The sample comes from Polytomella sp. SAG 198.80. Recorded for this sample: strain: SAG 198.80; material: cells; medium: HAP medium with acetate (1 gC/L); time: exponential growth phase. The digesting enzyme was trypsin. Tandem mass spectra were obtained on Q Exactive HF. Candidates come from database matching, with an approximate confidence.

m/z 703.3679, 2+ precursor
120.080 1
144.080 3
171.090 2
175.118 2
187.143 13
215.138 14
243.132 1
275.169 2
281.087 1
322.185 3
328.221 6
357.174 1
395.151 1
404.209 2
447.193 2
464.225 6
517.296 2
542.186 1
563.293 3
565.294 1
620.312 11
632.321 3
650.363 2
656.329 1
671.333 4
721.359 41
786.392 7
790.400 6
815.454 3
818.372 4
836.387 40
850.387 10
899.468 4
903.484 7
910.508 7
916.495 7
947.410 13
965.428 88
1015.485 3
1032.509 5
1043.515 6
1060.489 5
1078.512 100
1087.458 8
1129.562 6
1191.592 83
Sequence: TIIIEDTGVGMTR
Reliability: very strong, 99%
Precursor error: -5.0 ppm; Bonds covered: 9 of 12; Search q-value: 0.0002; Neutral mass: 1404.721 Da; Order taken from the database: T1-I2, G10-T12
Explained peaks: 175.118 -> y1 | 187.143 -> a2 | 215.138 -> b2 | 243.132 -> int IE | 328.221 -> b3 | 464.225 -> y4 | 563.293 -> y5 | 620.312 -> y6 | 721.359 -> y7 | 818.372 -> y8-H2O | 836.387 -> y8 | 947.410 -> y9-H2O | 965.428 -> y9 | 1078.512 -> y10 | 1191.592 -> y11